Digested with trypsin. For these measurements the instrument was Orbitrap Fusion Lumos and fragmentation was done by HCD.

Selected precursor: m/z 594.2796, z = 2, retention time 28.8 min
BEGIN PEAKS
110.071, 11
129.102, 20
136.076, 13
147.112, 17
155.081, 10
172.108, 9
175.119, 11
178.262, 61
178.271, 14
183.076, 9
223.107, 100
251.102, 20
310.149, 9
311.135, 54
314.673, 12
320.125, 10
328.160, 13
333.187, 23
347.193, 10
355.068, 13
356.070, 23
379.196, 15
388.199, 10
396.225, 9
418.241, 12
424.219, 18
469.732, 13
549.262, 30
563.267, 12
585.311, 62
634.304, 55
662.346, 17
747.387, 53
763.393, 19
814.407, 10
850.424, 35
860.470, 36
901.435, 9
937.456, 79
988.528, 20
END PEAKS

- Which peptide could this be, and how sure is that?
  SYSSTLTDTGR
Est. probability: 0.99
Lower-ranked matches: n/a

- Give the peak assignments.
  136.08 -> immonium Y; 175.12 -> y1; 223.11 -> a2; 251.10 -> b2; 320.13 -> b3-18; 333.19 -> y3; 549.26 -> y5; 662.35 -> y6; 763.39 -> y7; 850.42 -> y8; 937.46 -> y9

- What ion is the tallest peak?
  Identity of m/z 223.107: a2 - the first 2 residues (SY), charge 1+, minus CO.

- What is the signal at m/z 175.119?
  m/z 175.119 is labelled y1, which refers to the last residue (R), charge 1+.